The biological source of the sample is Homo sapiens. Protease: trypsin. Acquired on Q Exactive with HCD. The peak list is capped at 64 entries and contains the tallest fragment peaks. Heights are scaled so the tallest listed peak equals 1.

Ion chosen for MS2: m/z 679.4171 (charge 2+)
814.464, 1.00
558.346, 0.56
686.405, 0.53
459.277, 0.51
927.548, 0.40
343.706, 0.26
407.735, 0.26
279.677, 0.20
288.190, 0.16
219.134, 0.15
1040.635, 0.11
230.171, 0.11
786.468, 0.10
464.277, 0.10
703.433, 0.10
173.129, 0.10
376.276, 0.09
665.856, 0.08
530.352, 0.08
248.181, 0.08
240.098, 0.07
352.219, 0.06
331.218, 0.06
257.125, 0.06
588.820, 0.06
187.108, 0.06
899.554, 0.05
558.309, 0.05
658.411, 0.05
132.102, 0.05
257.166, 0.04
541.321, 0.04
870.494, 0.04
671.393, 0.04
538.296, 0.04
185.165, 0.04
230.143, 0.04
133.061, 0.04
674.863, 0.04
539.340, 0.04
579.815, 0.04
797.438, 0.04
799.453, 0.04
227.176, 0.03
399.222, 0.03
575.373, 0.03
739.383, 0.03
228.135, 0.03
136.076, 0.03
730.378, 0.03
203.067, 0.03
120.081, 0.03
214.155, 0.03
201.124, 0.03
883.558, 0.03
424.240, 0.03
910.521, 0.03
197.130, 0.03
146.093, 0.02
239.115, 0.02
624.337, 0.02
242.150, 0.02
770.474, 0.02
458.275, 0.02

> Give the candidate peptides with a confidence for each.
(tmt)-TQVQQLLVSI - 99%

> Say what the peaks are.
132.10 = y1; 219.13 = y2; 899.55 = y8; 331.22 = b1; 459.28 = b2; 558.35 = b3; 686.41 = b4; 814.46 = b5; 927.55 = b6; 1040.64 = b7; 201.12 = y2-18; 541.32 = b3-17; 797.44 = b5-17; 910.52 = b6-17; 530.35 = a3; 658.41 = a4; 786.47 = a5; 187.11 = internal VS; 214.16 = internal QL-28; 227.18 = internal LL; 228.14 = internal QV; 242.15 = internal QL; 257.13 = internal QQ; 230.17 = cleaved tag

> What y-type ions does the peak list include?
y1, y2 and y8.

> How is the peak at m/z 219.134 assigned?
m/z 219.134, ion y2, the last 2 residues (SI), charge 1+.

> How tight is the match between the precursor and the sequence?
The calculated m/z is 679.4163, so the error is +1.2 ppm.